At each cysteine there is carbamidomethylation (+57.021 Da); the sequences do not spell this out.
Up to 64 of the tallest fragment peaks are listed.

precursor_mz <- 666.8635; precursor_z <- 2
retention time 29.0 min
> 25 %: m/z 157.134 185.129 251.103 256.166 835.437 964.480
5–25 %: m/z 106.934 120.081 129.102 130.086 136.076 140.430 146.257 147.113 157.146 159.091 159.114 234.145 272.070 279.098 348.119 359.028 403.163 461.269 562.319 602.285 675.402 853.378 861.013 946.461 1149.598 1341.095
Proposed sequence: IAALECLTNISK
Conf.: firm
Modifications: only the fixed ones | Molecular formula: C57H101N15O19S | Calculated mass: 1331.7119 Da | Mass error: +0.4 ppm | Intensity explained: 66% | Cleavages seen: 9 of 11 | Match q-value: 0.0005 | Species: Anncaliia algerae | Order not fixed by the main ion series: I1-A2, N9-I10
Marked peaks: y1 +K 147.113; y2 +S 234.145; y4 +NI 461.269; y5 +T 562.319; y6 +L 675.402; y7 +C 835.437; y8 +E 964.480; b2 +IA 185.129; b3 +A 256.166; y1-H2O 129.102; y1-NH3 130.086; y8-H2O 946.461; a2 157.134; int. LEC 403.163

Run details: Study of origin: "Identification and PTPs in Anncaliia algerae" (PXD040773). Species: Anncaliia algerae. The study sought new polar tube proteins of the microsporidian Anncaliia algerae. Polar tubes were purified from germinated spores, and their proteins were extracted in three ways (total extract, SDS extract, and sequential SDS then DTT extract) and identified by LC-MS/MS. Sample details: material: purified polar tubes from germinated spores; extract: sequential extract: 2.5% SDS, then 2.5% SDS with 100 mM DTT. The protease here was trypsin. Mass spectrometer: Q Exactive HF. Fragmentation method: HCD.